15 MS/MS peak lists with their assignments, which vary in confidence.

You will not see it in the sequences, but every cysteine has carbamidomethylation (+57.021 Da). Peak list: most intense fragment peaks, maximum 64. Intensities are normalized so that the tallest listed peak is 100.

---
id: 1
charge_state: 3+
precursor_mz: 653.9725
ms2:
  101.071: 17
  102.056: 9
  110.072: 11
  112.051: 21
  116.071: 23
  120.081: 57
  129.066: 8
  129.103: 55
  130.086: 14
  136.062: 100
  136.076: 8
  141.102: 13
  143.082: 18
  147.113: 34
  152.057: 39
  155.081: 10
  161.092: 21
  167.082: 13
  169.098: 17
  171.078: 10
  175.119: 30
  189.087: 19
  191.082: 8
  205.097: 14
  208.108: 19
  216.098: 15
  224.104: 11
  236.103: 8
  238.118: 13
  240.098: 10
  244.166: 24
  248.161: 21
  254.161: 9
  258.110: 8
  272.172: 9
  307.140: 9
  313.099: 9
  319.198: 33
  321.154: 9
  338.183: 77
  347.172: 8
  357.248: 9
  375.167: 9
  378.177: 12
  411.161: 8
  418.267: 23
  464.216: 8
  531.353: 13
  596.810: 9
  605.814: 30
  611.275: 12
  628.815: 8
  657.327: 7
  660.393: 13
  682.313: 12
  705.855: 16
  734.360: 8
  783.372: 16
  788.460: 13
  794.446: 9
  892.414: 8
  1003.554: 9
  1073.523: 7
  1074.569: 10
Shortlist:
* STFGASS[Phospho]PAASQQEIVATK (prob. 80%)
* STFGAS[Phospho]SPAASQQEIVATK (prob. 15%)
Observed mass: 1958.896 Da
Interpreted peaks for the leading candidate: imm F at 120.081; y1-18 at 129.103; y1 at 147.113; y3 at 319.198; y4 at 418.267; y2-17^2+ at 116.071; y2 at 248.161; a2 at 161.092; b2 at 189.087; imm Q at 101.071; int(GAS) at 216.098; y1-17 at 130.086; y6 at 660.393; y7 at 788.460; y5 at 531.353; y10 at 1074.569; b2-18 at 171.078; y9 at 1003.554; imm E at 102.056; b4-18 at 375.167; b5 at 464.216

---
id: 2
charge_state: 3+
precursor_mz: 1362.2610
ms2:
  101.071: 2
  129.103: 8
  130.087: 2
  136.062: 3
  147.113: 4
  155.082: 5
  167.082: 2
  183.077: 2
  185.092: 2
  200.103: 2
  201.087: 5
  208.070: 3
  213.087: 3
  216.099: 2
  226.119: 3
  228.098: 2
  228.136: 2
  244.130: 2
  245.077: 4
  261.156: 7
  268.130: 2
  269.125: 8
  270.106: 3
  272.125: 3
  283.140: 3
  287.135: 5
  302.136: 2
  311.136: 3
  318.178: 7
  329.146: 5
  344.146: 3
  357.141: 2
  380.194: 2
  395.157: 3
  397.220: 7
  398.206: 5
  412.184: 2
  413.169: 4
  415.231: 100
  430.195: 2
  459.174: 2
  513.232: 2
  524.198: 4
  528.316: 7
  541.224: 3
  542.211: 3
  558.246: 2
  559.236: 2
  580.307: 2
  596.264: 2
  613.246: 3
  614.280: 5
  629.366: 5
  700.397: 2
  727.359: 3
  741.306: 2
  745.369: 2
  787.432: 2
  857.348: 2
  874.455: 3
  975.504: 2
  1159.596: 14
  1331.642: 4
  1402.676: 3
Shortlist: none found
Observed mass: 4083.761 Da

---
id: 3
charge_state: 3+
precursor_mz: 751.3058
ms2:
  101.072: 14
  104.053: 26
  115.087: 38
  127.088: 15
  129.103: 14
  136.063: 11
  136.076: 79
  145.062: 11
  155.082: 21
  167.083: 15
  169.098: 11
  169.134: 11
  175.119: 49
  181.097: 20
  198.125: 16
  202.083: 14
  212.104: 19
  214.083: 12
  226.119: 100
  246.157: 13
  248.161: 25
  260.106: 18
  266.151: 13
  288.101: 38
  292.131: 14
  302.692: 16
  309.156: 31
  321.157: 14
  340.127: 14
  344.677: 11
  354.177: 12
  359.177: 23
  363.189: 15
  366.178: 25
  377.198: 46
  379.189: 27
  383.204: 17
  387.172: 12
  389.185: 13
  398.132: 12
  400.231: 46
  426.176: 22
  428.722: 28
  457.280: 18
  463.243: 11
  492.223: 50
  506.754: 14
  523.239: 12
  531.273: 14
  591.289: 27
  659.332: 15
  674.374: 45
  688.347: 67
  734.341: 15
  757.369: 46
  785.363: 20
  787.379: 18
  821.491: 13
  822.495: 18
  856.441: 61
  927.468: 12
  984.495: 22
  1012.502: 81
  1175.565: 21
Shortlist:
* GSSSNMYQGGGGSGAVS[Phospho]PVDMAR (prob. 99%)
Molecular formula: C86H139N28O37PS2; Observed mass: 2250.896 Da
Interpreted peaks: imm Y at 136.076; y6 at 688.347; y8-98 at 856.441; y4 at 492.223; y1 at 175.119; y7-98 at 757.369; y3 at 377.198; y8-98^2+ at 428.722; y5 at 591.289; y7-98^2+ at 379.189; imm M at 104.053; y10-98 at 984.495; imm Q at 101.072; int(GGS) at 202.083; y2 at 246.157; y9-98 at 927.468; b3-18 at 214.083; b2 at 145.062; y6^2+ at 344.677

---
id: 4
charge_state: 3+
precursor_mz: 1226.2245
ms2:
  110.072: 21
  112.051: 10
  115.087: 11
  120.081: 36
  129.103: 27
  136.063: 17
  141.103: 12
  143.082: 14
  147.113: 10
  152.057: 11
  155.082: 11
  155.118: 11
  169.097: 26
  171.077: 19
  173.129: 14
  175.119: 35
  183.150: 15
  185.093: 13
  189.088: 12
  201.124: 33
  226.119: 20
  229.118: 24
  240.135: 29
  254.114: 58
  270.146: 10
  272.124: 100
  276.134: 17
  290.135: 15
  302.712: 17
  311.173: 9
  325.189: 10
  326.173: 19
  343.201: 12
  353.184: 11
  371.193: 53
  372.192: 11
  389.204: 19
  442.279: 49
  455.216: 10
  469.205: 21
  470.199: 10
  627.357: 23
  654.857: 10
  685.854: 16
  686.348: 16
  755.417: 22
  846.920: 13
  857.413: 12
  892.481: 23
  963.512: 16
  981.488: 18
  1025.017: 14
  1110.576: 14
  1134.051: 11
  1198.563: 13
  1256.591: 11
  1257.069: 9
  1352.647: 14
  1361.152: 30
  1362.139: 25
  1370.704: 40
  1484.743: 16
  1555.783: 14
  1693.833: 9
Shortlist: unidentified
Observed mass: 3675.652 Da

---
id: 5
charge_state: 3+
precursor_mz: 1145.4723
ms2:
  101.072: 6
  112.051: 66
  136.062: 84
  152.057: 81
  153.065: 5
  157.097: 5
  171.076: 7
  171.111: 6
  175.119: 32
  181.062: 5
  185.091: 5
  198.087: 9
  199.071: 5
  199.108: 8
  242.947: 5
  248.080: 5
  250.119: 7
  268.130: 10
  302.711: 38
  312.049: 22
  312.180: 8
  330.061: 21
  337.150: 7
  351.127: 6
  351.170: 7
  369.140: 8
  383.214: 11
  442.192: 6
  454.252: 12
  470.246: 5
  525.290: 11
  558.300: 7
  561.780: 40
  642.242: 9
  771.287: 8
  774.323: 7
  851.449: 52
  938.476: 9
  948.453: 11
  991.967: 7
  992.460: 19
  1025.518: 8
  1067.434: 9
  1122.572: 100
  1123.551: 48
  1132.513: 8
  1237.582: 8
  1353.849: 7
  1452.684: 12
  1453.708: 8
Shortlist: no confident match
Observed mass: 3433.395 Da

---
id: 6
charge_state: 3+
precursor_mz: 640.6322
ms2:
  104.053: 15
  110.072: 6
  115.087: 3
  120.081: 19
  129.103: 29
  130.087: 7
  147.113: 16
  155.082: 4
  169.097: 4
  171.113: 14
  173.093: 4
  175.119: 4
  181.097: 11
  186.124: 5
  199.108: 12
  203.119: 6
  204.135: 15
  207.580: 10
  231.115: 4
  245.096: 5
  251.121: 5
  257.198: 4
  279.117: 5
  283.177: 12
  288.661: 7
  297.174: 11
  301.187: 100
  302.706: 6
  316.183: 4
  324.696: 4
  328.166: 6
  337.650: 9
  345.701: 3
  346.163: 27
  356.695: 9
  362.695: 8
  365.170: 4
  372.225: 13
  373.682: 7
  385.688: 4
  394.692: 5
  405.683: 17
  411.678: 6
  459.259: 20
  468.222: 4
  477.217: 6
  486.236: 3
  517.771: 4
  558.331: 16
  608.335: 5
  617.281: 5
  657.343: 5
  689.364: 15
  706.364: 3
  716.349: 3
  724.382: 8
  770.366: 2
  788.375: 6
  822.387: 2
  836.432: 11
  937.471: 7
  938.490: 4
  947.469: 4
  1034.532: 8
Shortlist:
* KKSS[Phospho]PM[Oxidation]MPTFMVSAPGK (prob. 60%)
* KKS[Phospho]SPM[Oxidation]MPTFMVSAPGK (prob. 25%)
* KKSS[Phospho]PMM[Oxidation]PTFMVSAPGK (prob. 10%)
Observed mass: 1918.875 Da
Interpreted peaks for the leading candidate: y3 at 301.187; b2^2+ at 129.103; y5 at 459.259; imm F at 120.081; y6 at 558.331; y1 at 147.113; y7 at 689.364; y2 at 204.135; imm M at 104.053; int(PT-28) at 171.113; y4 at 372.225; y3-18 at 283.177; int(PT) at 199.108; int(PT-18) at 181.097; y8 at 836.432; y10 at 1034.532; y9 at 937.471; y1-17 at 130.087; int(MPTF) at 477.217; int(MV-28) at 203.119; b7-98 at 788.375; b6-98 at 657.343; b7-98^2+ at 394.692; int(PM[Oxidation]) at 245.096; int(FM-28) at 251.121; int(FM) at 279.117; y2-18 at 186.124; int(MV) at 231.115; int(PG) at 155.082; b2 at 257.198; y9 isotope at 938.490; y10^2+ at 517.771; int(AP) at 169.097

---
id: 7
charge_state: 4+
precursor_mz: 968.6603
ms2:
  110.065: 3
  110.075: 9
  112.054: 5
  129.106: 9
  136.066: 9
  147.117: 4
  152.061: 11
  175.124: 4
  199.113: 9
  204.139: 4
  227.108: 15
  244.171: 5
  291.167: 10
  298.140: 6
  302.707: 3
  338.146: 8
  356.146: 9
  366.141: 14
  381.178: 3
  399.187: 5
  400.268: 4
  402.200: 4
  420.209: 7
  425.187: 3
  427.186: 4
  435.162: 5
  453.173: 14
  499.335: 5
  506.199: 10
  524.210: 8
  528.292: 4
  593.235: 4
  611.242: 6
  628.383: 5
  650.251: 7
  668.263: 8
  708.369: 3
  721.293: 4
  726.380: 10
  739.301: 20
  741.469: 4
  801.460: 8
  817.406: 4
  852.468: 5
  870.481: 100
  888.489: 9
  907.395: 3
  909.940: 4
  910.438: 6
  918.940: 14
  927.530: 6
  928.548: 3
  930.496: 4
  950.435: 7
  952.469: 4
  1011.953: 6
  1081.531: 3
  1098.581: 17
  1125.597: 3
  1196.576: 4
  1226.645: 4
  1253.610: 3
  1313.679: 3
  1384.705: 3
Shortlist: not identified
Observed mass: 3870.612 Da

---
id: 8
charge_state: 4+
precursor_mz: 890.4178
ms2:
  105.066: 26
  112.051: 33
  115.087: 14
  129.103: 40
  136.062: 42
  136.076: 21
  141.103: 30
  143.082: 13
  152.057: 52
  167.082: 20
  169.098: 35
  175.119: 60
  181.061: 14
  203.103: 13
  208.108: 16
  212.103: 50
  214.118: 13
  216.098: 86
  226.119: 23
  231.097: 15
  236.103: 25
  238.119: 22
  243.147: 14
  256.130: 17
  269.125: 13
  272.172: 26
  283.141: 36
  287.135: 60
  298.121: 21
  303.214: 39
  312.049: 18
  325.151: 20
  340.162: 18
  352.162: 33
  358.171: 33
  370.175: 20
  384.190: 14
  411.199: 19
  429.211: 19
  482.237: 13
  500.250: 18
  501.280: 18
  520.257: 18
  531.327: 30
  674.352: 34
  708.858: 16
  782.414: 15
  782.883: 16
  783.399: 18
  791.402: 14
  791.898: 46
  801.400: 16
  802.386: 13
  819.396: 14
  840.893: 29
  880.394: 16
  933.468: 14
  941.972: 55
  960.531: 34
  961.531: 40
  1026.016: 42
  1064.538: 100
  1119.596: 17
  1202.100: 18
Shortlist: none found
Observed mass: 3557.642 Da

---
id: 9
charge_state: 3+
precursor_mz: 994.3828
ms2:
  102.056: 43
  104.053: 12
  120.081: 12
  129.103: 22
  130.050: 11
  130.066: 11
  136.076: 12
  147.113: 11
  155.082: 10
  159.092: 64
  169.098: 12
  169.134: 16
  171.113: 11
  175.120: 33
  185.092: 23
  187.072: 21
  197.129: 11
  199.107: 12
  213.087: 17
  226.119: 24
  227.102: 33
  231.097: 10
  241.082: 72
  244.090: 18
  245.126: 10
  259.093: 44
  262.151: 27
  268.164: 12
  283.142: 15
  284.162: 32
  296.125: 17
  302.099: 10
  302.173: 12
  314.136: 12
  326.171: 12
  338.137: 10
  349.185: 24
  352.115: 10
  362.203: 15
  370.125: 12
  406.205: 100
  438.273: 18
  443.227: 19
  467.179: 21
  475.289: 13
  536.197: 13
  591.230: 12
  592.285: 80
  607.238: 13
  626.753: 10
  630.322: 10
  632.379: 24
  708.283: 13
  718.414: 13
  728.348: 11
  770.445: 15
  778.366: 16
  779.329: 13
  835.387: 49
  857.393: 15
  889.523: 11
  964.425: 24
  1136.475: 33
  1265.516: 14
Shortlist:
* TTVLS[Phospho]DEEMGGEEEEEGDEGWWGSSR (prob. 80%)
* TT[Phospho]VLSDEEMGGEEEEEGDEGWWGSSR (prob. 10%)
* T[Phospho]TVLSDEEMGGEEEEEGDEGWWGSSR (prob. 5%)
Observed mass: 2980.127 Da
Interpreted peaks for the leading candidate: y4 at 406.205; y5 at 592.285; int(EE-18) at 241.082; imm W at 159.092; y7 at 835.387; int(EE) at 259.093; imm E at 102.056; y10 at 1136.475; y1 at 175.120; b3-18 at 284.162; y2 at 262.151; y8 at 964.425; y3 at 349.185; b2-18 at 185.092; int(GE) at 187.072; int(GGE) at 244.090; y6 at 778.366; b8-98 at 857.393; y11 at 1265.516; imm M at 104.053; b3 at 302.173; b7-98 at 728.348; int(EGD) at 302.099; int(EE-28) at 231.097; y2-17 at 245.126

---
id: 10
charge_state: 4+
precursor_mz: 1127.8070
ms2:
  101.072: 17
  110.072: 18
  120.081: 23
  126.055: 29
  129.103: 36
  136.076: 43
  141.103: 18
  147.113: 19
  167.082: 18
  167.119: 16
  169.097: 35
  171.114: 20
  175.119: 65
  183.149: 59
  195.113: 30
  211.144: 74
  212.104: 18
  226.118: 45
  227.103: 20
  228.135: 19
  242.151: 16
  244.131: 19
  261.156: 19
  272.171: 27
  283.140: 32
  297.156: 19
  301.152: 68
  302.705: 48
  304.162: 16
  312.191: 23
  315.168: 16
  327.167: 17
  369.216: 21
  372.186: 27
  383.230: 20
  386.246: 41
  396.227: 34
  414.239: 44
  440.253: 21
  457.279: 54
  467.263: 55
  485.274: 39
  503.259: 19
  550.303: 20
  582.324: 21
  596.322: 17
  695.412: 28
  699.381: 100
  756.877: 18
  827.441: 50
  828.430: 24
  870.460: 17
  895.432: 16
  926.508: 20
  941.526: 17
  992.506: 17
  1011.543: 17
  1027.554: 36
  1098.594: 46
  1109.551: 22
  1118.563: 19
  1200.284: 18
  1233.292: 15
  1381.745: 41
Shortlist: unknown
Observed mass: 4507.199 Da

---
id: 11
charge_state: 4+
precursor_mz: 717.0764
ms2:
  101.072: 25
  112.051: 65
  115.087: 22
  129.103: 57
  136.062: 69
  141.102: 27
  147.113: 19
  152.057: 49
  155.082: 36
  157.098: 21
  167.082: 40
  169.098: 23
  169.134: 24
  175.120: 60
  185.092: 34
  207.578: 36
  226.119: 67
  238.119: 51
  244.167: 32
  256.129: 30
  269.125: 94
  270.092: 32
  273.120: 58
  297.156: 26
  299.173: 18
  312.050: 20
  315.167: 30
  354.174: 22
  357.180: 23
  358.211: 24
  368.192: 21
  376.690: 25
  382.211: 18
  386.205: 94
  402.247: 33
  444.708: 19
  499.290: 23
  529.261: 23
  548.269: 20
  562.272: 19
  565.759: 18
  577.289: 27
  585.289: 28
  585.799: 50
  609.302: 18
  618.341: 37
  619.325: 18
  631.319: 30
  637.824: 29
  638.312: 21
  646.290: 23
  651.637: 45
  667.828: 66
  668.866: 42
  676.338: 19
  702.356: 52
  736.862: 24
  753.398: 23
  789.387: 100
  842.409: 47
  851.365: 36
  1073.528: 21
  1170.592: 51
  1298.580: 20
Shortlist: no confident match
Observed mass: 2864.276 Da

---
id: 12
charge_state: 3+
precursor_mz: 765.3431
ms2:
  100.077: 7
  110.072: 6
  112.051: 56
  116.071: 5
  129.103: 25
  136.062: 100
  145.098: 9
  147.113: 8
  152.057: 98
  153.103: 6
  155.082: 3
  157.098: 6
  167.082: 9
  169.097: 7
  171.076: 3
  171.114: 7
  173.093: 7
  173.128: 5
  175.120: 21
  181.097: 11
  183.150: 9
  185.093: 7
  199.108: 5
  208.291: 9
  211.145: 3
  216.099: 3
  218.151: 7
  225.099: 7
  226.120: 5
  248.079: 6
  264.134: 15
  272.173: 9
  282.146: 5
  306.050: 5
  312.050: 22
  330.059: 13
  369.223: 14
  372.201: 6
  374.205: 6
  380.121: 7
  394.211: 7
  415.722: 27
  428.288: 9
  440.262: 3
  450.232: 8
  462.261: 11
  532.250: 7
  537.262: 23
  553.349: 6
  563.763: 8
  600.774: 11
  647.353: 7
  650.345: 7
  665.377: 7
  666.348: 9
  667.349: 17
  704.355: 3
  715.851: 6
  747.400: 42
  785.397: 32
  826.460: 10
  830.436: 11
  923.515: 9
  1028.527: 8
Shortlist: not identified
Observed mass: 2293.007 Da

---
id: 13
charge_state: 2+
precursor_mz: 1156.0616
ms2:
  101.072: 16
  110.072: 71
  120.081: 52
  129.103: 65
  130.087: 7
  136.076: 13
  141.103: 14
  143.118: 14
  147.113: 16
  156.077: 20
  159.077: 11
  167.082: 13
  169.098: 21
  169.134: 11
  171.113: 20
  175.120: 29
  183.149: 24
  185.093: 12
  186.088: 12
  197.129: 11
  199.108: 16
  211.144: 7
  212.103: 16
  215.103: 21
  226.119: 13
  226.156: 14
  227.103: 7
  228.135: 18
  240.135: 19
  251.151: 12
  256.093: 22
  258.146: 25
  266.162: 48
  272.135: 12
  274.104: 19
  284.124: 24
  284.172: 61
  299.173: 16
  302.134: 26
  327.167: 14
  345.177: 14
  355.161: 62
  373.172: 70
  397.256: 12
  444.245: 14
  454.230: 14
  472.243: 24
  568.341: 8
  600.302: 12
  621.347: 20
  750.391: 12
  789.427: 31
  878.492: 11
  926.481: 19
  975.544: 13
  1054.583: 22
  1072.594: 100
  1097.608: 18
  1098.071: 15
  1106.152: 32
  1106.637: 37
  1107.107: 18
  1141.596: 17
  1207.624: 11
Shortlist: no confident match
Observed mass: 2310.109 Da

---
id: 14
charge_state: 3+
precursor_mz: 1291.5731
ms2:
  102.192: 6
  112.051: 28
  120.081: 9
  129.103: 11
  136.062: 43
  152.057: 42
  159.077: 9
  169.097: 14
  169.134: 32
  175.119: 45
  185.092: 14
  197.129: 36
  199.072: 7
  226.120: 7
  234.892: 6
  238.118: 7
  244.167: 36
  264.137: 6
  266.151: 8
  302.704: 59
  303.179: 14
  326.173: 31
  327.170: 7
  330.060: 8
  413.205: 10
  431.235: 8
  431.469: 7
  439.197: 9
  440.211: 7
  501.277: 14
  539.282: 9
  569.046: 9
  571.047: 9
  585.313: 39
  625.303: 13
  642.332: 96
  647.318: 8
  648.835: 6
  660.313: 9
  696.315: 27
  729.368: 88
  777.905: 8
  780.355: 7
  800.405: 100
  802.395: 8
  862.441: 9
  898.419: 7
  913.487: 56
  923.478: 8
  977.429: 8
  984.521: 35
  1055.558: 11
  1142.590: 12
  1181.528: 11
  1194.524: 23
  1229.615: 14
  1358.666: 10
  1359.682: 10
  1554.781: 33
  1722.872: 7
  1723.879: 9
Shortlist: unidentified
Observed mass: 3871.697 Da

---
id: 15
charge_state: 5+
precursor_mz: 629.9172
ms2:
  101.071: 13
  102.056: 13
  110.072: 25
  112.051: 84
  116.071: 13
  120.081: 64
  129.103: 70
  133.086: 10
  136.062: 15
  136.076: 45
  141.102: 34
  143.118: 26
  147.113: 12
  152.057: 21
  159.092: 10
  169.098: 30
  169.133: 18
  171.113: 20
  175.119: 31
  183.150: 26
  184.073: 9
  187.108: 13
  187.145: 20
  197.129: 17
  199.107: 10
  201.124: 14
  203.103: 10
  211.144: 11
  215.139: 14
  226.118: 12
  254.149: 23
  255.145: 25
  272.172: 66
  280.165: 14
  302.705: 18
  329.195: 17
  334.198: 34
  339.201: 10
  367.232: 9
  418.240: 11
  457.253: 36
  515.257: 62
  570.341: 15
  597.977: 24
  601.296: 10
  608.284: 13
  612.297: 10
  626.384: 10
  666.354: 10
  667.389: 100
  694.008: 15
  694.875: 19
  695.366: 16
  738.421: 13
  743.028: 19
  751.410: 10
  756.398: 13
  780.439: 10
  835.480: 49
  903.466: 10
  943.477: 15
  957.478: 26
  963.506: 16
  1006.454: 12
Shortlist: unknown
Observed mass: 3144.550 Da

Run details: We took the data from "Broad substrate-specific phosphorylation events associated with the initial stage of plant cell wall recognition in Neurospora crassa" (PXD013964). Derived from Neurospora crassa. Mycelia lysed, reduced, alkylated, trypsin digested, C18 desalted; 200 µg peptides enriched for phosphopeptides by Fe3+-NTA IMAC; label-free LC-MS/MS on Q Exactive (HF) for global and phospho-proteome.